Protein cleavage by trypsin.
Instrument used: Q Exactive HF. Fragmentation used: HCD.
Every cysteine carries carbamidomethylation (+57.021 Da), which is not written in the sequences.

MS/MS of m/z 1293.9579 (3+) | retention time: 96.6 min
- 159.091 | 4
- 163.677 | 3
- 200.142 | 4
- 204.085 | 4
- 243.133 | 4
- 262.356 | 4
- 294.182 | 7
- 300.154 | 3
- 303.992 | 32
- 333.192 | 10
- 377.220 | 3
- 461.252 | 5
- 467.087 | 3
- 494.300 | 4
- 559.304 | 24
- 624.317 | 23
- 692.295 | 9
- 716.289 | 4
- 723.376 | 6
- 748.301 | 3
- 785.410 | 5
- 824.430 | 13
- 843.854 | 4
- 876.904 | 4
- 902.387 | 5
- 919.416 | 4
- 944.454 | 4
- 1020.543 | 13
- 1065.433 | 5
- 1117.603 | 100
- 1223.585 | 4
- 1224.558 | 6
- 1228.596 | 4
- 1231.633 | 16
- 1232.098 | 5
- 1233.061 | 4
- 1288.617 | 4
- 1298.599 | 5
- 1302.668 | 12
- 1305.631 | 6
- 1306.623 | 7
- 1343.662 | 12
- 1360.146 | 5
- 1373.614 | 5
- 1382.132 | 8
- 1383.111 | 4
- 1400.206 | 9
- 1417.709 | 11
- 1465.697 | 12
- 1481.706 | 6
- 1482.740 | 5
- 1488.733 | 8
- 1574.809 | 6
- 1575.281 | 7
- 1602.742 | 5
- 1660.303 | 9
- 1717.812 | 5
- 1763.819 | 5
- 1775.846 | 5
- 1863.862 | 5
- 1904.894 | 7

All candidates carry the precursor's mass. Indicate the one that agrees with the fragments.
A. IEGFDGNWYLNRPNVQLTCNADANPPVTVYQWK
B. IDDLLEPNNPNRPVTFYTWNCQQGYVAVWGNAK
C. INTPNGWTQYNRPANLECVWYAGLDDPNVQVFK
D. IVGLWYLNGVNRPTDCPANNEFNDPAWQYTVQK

The peptide is IEGFDGNWYLNRPNVQLTCNADANPPVTVYQWK (A). A count of matched b and y ions gives 19 for A, 1 for B, 3 for C and 1 for D.

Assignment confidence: confident
Fragment matches: 333.192 [y(2)], 461.252 [y(3)], 624.317 [y(4)], 723.376 [y(5)], 824.430 [y(6)], 1020.543 [y(8)], 1117.603 [y(9)], 559.304 [y(9)(2+)], 1231.633 [y(10)], 1302.668 [y(11)], 1417.709 [y(12)], 1488.733 [y(13)], 1863.862 [y(16)], 243.133 [b(2)], 300.154 [b(3)], 1465.697 [b(12)], 1775.846 [b(15)], 1232.098 [b(21)(2+)], 1382.132 [b(24)(2+)], 716.289 [b(7)-17], 1065.433 [b(9)-17], 1223.585 [b(21)-17(2+)], 1373.614 [b(24)-17(2+)], 294.182 [int PPV], 494.300 [int PPVTV], 159.091 [Imm-W]